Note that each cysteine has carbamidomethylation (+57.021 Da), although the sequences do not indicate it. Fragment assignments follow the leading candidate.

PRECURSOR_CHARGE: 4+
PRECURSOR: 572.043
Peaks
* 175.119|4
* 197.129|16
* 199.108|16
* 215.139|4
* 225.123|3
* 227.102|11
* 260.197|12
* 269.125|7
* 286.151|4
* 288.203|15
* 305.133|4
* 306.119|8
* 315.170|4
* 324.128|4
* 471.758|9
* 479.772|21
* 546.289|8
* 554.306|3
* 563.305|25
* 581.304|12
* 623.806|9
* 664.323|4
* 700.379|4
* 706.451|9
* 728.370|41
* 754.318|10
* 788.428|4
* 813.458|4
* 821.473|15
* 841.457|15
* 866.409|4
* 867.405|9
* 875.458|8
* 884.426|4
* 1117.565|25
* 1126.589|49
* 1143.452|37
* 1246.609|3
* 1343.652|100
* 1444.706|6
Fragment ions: 175.119 (y1 +R), 288.203 (y2 +L), 546.289 (y4 +EE), 788.428 (y6 +NK), 875.458 (y7 +S), 1117.565 (y10 +GNA), 1246.609 (y11 +E), 623.806 (y11^2), 1343.652 (y12 +P), 1444.706 (y13 +T), 286.151 (b2 +ER), 581.304 (b5 +PPT), 728.370 (b6 +F), 841.457 (b7 +L), 471.758 (b8^2 +T), 269.125 (b2-NH3), 700.379 (a6), 813.458 (a7), 197.129 (int LT-H2O), 199.108 (int PT), 215.139 (int LT), 227.102 (int PE)
Best candidate: ERPPTFLTPEGNASNKEELR
Chance of being right: 99%
Modified residues: none
Elemental formula: C98H157N29O34
Share of listed intensity explained: 59%
Backbone bonds with an ion: 12 of 19
Taxon: Homo sapiens
Precursor neutral mass: 2284.143 Da
Residues whose order the peaks leave open: E1-R2, P3-T5, G11-A13, N15-K16

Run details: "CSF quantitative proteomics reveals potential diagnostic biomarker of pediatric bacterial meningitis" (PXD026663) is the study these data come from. Sample: Homo sapiens. Sample conditions: material: cerebrospinal fluid. Proteins were proteolysed with trypsin. For these measurements the instrument was Q Exactive. The software merged each recognised isotope cluster into one peak at charge 1.